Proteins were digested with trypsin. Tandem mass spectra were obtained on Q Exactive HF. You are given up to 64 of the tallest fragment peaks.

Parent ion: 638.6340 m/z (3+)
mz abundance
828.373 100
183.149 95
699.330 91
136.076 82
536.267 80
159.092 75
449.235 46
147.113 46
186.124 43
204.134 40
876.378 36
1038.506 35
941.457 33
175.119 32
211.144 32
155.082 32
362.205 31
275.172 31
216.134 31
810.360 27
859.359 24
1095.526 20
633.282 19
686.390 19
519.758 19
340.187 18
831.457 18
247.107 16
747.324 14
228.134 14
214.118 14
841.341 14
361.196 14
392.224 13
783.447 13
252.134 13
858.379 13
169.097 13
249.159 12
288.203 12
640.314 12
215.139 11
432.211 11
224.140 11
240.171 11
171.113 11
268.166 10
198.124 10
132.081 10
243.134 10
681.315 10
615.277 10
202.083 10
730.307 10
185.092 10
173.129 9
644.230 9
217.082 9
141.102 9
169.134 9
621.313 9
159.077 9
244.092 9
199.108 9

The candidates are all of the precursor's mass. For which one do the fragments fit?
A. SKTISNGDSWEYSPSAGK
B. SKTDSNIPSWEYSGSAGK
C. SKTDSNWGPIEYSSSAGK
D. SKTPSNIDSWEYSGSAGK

Candidate C: SKTDSNWGPIEYSSSAGK. Matching b and y ions: 6 for A, 8 for B, 16 for C and 6 for D.

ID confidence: 0.99
Matched peaks:
imm(Y): 136.076
y1: 147.113
int GP: 155.082
int SA: 159.077
int PI-CO: 183.149
y2-H2O: 186.124
b2-H2O: 198.124
b2-NH3: 199.108
int SN: 202.083
y2: 204.134
int PI: 211.144
int IE-CO: 215.139
b2: 216.134
int TD: 217.082
int IE: 243.134
int GPI: 268.166
y3: 275.172
int PIE: 340.187
y4: 362.205
b4: 432.211
y5: 449.235
y10 2+: 519.758
y6: 536.267
b6-H2O: 615.277
b6: 633.282
y7-H2O: 681.315
y7: 699.330
y8-H2O: 810.360
y8: 828.373
b8-H2O: 858.379
b8-NH3: 859.359
b8: 876.378
y9: 941.457
y10: 1038.506
y11: 1095.526